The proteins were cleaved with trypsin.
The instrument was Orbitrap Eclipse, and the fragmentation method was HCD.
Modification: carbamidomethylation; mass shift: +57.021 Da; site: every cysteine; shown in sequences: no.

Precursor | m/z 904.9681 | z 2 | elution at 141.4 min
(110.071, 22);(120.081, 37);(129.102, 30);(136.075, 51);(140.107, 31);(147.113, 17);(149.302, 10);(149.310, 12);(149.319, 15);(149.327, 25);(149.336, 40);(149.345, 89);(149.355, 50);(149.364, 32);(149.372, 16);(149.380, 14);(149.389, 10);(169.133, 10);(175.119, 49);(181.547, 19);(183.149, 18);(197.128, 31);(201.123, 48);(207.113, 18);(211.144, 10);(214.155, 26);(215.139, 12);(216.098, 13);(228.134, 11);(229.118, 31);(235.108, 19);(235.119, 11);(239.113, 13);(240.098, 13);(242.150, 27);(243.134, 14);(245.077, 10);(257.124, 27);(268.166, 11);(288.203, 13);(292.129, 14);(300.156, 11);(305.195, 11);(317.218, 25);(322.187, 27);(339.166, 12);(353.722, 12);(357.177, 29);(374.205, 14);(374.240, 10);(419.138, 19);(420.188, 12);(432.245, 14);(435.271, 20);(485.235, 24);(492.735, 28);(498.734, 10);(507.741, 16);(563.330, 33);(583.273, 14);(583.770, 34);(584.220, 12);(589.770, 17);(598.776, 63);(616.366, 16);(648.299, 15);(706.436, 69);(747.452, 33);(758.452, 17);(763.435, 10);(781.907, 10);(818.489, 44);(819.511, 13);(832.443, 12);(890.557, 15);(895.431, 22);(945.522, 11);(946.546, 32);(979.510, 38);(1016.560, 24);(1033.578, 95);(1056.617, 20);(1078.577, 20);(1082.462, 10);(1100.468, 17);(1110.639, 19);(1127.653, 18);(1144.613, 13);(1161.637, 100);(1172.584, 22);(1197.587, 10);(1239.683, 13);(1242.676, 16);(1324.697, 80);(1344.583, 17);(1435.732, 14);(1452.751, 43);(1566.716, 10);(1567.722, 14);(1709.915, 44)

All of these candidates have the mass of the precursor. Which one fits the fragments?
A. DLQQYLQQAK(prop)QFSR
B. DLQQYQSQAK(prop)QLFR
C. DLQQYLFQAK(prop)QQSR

The peptide is DLQQYQSQAK(prop)QLFR (B).

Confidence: 0.90
Fragment ions: 120.08 Imm-F, 136.08 Imm-Y, 175.12 y1, 201.12 a2, 229.12 b2, 322.19 y2, 339.17 b3-H2O, 357.18 b3, 420.19 int QQY, 435.27 y3, 485.24 b4, 563.33 y4, 648.30 b5, 747.45 y5, 781.91 y12-H2O 2+, 818.49 y6, 946.55 y7, 1016.56 y8-NH3, 1033.58 y8, 1144.61 y9-NH3, 1161.64 y9, 1324.70 y10, 1435.73 y11-NH3, 1452.75 y11